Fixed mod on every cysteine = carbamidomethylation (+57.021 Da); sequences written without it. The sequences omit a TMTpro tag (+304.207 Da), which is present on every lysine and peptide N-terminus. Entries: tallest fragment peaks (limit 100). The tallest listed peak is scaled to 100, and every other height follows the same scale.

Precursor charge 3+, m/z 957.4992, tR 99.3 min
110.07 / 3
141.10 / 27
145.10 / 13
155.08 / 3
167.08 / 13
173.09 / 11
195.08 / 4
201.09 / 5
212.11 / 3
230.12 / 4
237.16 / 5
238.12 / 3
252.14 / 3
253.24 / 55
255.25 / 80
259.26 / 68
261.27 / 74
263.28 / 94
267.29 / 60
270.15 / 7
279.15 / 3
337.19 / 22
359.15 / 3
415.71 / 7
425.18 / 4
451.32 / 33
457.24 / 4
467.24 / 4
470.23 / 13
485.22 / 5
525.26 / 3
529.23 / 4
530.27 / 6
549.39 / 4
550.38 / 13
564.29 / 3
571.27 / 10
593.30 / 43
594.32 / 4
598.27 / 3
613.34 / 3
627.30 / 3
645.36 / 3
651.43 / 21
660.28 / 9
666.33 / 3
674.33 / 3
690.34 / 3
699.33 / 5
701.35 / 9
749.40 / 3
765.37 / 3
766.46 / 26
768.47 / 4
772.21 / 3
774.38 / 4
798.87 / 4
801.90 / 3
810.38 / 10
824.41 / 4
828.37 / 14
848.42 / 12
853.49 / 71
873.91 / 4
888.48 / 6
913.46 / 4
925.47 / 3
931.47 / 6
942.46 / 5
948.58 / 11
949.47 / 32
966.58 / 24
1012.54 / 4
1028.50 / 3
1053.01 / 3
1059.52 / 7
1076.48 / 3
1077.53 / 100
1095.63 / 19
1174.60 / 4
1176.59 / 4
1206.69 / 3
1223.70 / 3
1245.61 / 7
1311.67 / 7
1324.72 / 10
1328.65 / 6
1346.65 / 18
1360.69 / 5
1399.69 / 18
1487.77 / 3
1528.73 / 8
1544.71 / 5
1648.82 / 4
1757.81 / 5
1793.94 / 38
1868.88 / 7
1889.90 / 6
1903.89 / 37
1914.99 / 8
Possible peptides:
* CGAPSATQPATAETQEISDTVK: 99%
Elemental formula: C108[13C]14H202N28[15N]4O44S | Theoretical neutral mass: 2869.4624 Da | Backbone bonds with an ion: 16 of 21 | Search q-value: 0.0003 | From protein: Cystatin-B (Cstb, G3IKQ6) | Position in protein: 3-24 | Organism: Cricetulus griseus | Specificity: one end was not made by the enzyme | Residues whose order the peaks leave open: C1-A3, S5-A6, A12-E13, T14-Q15
Labelled peaks: 451.32: y1 | 550.38: y2 | 571.27: int(PATAET) | 593.30: b3 | 651.43: y3 | 690.34: b4 | 766.46: y4 | 848.42: b6 | 853.49: y5 | 888.48: y14-H2O 2+ | 931.47: b7-H2O | 948.58: y6-H2O | 949.47: b7 | 966.58: y6 | 1059.52: b8-H2O | 1077.53: b8 | 1095.63: y7 | 1174.60: b9 | 1245.61: b10 | 1324.72: y9 | 1328.65: b11-H2O | 1346.65: b11 | 1399.69: b12-H2O | 1528.73: b13-H2O | 1757.81: b15-H2O | 1793.94: y14

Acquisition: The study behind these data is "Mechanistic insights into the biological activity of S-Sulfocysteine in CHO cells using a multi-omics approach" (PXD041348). Origin (species): Cricetulus griseus. Conditions of this sample: run type: fraction series; strain: CHO-K1 GS; material: cells; extract: tryptic peptides, high pH reversed-phase fraction; fraction: fraction 1. Proteolysis was carried out with trypsin. Instrument = timsTOF Pro.